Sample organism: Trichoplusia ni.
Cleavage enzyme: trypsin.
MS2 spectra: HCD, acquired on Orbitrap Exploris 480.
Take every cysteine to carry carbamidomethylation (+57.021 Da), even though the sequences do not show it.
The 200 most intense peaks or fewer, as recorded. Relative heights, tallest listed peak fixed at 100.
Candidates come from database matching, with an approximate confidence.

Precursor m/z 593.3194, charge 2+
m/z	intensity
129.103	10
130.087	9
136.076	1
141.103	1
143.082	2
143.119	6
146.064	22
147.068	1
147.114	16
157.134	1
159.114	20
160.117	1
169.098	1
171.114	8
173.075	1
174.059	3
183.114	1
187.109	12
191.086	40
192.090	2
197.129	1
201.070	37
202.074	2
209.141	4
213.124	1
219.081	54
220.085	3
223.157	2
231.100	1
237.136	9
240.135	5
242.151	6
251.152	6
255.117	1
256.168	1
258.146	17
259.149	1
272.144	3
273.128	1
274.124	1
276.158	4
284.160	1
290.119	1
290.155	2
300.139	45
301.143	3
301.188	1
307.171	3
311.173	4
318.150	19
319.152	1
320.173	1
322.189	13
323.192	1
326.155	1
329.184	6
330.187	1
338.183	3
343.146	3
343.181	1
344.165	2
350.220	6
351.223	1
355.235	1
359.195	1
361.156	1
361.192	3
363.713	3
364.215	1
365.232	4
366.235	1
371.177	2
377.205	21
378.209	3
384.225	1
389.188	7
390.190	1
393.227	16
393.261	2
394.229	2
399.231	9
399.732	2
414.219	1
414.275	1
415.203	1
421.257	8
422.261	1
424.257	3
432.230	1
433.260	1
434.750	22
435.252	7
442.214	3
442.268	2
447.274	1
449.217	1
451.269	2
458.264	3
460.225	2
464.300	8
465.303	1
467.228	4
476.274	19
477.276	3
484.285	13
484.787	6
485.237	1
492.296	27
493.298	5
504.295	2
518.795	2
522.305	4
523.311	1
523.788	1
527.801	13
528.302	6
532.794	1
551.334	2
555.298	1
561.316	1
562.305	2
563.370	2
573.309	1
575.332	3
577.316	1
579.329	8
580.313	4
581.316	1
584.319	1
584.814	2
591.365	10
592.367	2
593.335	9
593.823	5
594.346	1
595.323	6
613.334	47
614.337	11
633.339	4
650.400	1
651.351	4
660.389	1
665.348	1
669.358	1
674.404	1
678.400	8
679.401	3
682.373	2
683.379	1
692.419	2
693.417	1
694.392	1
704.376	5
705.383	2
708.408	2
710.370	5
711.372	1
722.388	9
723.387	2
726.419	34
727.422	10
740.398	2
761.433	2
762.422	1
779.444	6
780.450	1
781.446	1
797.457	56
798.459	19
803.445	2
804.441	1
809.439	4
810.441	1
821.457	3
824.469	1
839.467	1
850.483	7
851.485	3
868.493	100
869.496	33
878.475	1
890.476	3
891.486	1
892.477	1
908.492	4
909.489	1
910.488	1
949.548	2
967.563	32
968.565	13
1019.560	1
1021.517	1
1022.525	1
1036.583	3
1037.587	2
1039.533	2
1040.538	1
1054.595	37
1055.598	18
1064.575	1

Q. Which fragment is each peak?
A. 129.103 y1-H2O; 130.087 y1-NH3; 143.082 int(AA); 143.119 int(VA-CO); 147.114 y1; 159.114 int(SV-CO); 160.117 int(SV-CO) 13C; 169.098 int(SV-H2O); 171.114 int(VA); 187.109 int(SV); 191.086 a2; 192.090 a2 13C; 201.070 b2-H2O; 202.074 b2-H2O 13C; 209.141 int(HV-CO); 219.081 b2; 220.085 b2 13C; 223.157 int(LH-CO); 231.100 int(TE); 237.136 int(HV); 242.151 int(VAA); 251.152 int(LH); 256.168 int(AAL); 258.146 y2-H2O; 259.149 y2-H2O 13C; 276.158 y2; 290.155 a3; 300.139 b3-H2O; 301.143 b3-H2O 13C; 307.171 y5²⁺; 318.150 b3; 319.152 b3 13C; 320.173 int(HVT-H2O); 322.189 int(ALH); 323.192 int(ALH) 13C; 329.184 int(SVAA); 330.187 int(SVAA) 13C; 338.183 int(HVT); 350.220 int(LHV); 351.223 int(LHV) 13C; 355.235 int(VAAL); 359.195 y3-H2O; 361.192 a4; 363.713 y6²⁺; 364.215 y6²⁺ 13C; 371.177 b4-H2O; 377.205 y3; 378.209 y3 13C; 389.188 b4; 390.190 b4 13C; 393.227 int(AALH); 394.229 int(AALH) 13C; 399.231 y7²⁺; 399.732 y7²⁺ 13C; 421.257 int(ALHV); 422.261 int(ALHV) 13C; 432.230 a5; 434.750 y8²⁺; 435.252 y8²⁺ 13C; 442.214 b5-H2O; 451.269 int(LHVT); 458.264 y4-H2O; 460.225 b5; 467.228 int(HVTE); 476.274 y4; 477.276 y4 13C; 484.285 y9²⁺; 484.787 y9²⁺ 13C; 518.795 y10-H2O²⁺; 527.801 y10²⁺; 528.302 y10²⁺ 13C; 555.298 b6-H2O; 573.309 b6; 584.319 parent-H2O²⁺; 584.814 parent-NH3²⁺; 595.323 y5-H2O; 613.334 y5; 614.337 y5 13C; 682.373 a7; 683.379 a7 13C; 708.408 y6-H2O; 710.370 b7; 711.372 b7 13C; 726.419 y6; 727.422 y6 13C; 779.444 y7-H2O; 780.450 y7-H2O 13C; 781.446 a8; 797.457 y7; 798.459 y7 13C; 809.439 b8; 810.441 b8 13C; 850.483 y8-H2O; 851.485 y8-H2O 13C; 868.493 y8; 869.496 y8 13C; 892.477 b9-H2O; 910.488 b9; 949.548 y9-H2O; 967.563 y9; 968.565 y9 13C; 1021.517 b10-H2O; 1022.525 b10-H2O 13C; 1036.583 y10-H2O; 1037.587 y10-H2O 13C; 1039.533 b10; 1040.538 b10 13C; 1054.595 y10; 1055.598 y10 13C

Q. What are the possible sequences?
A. MSVAALHVTEK
Reliability: 0.99

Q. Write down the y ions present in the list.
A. y1, y2, y3, y4, y5, y6, y7, y8, y9 and y10.

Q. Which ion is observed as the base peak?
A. It is y8 at m/z 868.493: the last 8 residues (AALHVTEK), charge 1+.